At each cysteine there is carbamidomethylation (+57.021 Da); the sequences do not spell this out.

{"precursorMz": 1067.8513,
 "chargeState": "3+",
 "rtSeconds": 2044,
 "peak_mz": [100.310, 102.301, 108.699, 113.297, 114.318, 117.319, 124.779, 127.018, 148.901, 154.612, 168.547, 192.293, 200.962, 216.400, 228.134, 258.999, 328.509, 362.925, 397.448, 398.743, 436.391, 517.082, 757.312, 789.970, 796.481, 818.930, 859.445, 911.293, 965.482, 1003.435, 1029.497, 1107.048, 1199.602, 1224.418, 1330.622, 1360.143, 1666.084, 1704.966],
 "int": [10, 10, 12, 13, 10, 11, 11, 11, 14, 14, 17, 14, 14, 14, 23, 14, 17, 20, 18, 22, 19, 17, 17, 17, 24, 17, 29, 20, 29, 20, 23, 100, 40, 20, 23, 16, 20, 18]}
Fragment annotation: y21²⁺ at 1107.05, y23²⁺ at 1199.60, y18²⁺ at 965.48, y7 at 796.48, y12-NH3 at 1330.62, b2 at 228.13, y7²⁺ at 398.74
Match: VQAENDFGKGPEPESVIGYSGEDLPSAPRR - 0.60

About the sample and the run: Origin (species): Homo sapiens. Conditions of this sample: run type: fraction series; material: purified dynactin complex from brain; treatment: BS3 crosslinking; dose: 1.5 mM BS3; time: 2 hours crosslinking at 4 °C; extract: peptide size exclusion crosslink enrichment; fraction: SEC fraction 9. Enzyme: trypsin. Mass spectrometer: Orbitrap Fusion Lumos.